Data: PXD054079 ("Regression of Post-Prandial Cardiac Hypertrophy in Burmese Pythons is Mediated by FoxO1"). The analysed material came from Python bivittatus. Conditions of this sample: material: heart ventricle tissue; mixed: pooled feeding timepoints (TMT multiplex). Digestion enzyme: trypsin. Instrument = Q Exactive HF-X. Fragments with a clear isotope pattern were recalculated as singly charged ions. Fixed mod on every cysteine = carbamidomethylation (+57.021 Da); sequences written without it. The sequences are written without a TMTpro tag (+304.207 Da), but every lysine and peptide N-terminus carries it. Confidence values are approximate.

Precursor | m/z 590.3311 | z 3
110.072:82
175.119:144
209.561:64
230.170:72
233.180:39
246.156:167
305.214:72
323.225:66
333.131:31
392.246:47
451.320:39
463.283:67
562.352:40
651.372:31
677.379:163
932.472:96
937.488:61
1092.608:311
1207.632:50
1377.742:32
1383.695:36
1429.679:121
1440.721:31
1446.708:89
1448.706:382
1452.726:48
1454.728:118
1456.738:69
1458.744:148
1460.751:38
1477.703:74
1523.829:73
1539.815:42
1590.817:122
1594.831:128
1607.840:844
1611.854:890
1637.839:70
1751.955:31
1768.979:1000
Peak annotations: y1 = 175.119; y2 = 246.156; tag ion = 305.214; b1 = 392.246; b2 = 463.283; b3 = 562.352; b4 = 677.379; y7 = 1092.608; y8 = 1207.632; y10 = 1377.742; b9 = 1523.829; parent = 1768.979
Candidates:
#1 SAVDNGKNEAR: almost certain, 99%
PTMs: only the fixed ones
Chemical formula: C61[13C]14H127N19[15N]4O25
Precursor error: -0.6 ppm
Share of listed intensity explained: 36%
Cleavages seen: 6 of 10
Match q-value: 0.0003
Protein match: T-complex protein 1 subunit beta (CCT2, A0A9F2MXC5)
Protein positions: 144-154
Protein's organism: Python bivittatus
Observed mass: 1767.971 Da